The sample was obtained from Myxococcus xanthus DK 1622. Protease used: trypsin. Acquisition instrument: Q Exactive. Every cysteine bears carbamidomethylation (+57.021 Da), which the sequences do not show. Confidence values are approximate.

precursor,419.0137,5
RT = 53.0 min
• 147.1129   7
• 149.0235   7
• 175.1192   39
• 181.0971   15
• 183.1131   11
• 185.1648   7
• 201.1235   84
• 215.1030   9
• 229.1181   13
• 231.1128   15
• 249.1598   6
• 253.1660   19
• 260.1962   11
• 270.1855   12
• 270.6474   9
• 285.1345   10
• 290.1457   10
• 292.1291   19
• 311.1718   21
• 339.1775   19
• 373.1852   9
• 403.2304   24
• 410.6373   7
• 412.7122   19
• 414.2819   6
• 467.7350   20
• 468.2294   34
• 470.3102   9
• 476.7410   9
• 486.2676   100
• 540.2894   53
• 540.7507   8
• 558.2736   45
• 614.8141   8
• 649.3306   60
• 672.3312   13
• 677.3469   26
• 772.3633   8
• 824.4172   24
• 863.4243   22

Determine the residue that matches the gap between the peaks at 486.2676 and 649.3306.
That is a gap of 163.0630, so it matches tyrosine (Y) (residue mass 163.0633).

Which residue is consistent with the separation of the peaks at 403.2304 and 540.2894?
The gap amounts to 137.0590; the matching residue is histidine (H) at residue mass 137.0589.

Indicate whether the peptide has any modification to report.
No.

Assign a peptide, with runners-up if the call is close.
LRTDYVDLYQFHHIDR - 0.99

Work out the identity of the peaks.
{"175.12": "y1", "201.12": "DL-28 internal", "215.10": "VD internal", "229.12": "DL internal", "253.17": "b2-17", "270.65": "y4(2+)", "285.13": "FH internal", "290.15": "y2", "292.13": "YQ internal", "339.18": "y5(2+)", "373.19": "RTD internal", "403.23": "y3", "412.71": "y6(2+)", "467.74": "y7-18(2+)", "468.23": "y7-17(2+)", "476.74": "y7(2+)", "486.27": "b4", "540.29": "y4", "558.27": "y8(2+)", "614.81": "y9(2+)", "649.33": "b5", "672.33": "y10(2+)", "677.35": "y5", "824.42": "y6", "863.42": "b7"}